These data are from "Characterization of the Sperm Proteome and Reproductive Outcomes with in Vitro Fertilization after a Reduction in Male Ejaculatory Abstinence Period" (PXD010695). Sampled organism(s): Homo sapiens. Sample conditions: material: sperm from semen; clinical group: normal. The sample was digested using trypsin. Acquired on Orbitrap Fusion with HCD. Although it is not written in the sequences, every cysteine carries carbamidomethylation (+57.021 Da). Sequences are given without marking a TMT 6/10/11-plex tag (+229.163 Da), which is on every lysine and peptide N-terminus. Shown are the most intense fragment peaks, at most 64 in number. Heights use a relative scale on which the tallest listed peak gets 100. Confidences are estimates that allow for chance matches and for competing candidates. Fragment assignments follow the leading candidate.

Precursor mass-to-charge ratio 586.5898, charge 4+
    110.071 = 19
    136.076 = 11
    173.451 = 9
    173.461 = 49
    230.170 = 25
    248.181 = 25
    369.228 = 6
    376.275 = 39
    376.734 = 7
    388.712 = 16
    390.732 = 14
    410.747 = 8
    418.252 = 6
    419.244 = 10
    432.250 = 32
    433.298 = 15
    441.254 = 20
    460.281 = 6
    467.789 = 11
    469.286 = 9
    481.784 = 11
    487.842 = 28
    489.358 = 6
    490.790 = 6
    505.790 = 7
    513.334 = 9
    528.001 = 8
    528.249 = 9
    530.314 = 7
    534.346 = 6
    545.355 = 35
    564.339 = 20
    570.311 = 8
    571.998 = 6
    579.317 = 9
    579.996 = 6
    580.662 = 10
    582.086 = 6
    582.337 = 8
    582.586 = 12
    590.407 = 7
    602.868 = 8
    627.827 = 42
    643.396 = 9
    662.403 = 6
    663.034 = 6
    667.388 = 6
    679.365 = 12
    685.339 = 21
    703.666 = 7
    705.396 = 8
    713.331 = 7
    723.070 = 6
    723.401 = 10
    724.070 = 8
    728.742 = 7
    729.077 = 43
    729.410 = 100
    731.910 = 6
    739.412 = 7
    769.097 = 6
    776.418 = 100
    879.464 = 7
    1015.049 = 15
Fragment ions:
136.076 → Y immonium
230.170 → intact tag
376.275 → y1
487.842 → y4²⁺
505.790 → b4²⁺
545.355 → y5²⁺
570.311 → b5²⁺
582.086 → prec-H2O⁴⁺
582.337 → prec-NH3⁴⁺
582.586 → prec-NH3⁴⁺ 13C
602.868 → y6²⁺
627.827 → b6²⁺
667.388 → y7²⁺
685.339 → b7²⁺
723.401 → y8-NH3²⁺
731.910 → y8²⁺
Candidate: KYMEEN[Deamidated]DQLKK (prob. 98%)
Chemical formula: C93[13C]16H179N19[15N]4O30S; Monoisotopic mass: 2342.3327 Da; Mass error: -1.1 ppm; Matched intensity: 27%; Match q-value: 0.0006; Observed mass: 2342.330 Da